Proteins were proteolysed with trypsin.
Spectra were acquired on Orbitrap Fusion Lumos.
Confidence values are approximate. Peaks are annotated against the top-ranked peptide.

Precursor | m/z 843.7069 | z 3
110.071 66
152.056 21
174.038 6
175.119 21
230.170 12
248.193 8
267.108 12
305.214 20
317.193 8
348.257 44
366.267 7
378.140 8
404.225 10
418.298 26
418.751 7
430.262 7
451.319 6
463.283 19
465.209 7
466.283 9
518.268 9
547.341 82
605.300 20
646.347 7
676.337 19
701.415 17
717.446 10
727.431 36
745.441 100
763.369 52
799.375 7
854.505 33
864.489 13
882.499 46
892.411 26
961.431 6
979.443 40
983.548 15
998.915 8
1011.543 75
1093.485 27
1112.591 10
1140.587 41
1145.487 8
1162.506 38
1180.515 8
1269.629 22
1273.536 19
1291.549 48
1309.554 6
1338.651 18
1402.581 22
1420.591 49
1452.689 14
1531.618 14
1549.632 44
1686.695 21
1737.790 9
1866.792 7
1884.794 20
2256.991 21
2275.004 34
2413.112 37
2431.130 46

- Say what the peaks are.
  {"110.071": "immonium H", "175.119": "y(1)", "267.108": "internal-HE", "305.214": "cleaved tag", "317.193": "y(3)", "404.225": "y(4)", "418.298": "b(1)", "465.209": "internal-EPTH", "518.268": "y(5)", "547.341": "b(2)", "605.300": "y(6)", "676.337": "y(7)", "717.446": "a(4)", "727.431": "b(4)-18", "745.441": "b(4)", "763.369": "y(8)", "854.505": "a(5)", "864.489": "b(5)-18", "882.499": "b(5)", "892.411": "y(9)", "961.431": "y(10)-18", "979.443": "y(10)", "983.548": "a(6)", "1011.543": "b(6)", "1093.485": "y(11)", "1112.591": "a(7)", "1140.587": "b(7)", "1162.506": "y(12)-98", "1269.629": "b(8)", "1291.549": "y(13)-98", "1338.651": "b(9)-98", "1420.591": "y(14)-98", "1452.689": "b(10)-98", "1549.632": "y(15)-98", "1686.695": "y(16)-98", "1884.794": "y(18)-98"}

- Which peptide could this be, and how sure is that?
  [TMTpro]-LEPTHEEES[Phospho]NSESASNSAAR
Match probability: 98%
Other possibilities: -

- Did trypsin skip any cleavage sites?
  No missed cleavages.

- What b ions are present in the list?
  b1, b2, b4, b5, b6, b7 and b8.

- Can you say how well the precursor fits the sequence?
  Theory gives m/z 843.7069; the error is then 0.0 ppm.

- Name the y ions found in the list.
  y1, y3, y4, y5, y6, y7, y8, y9, y10 and y11.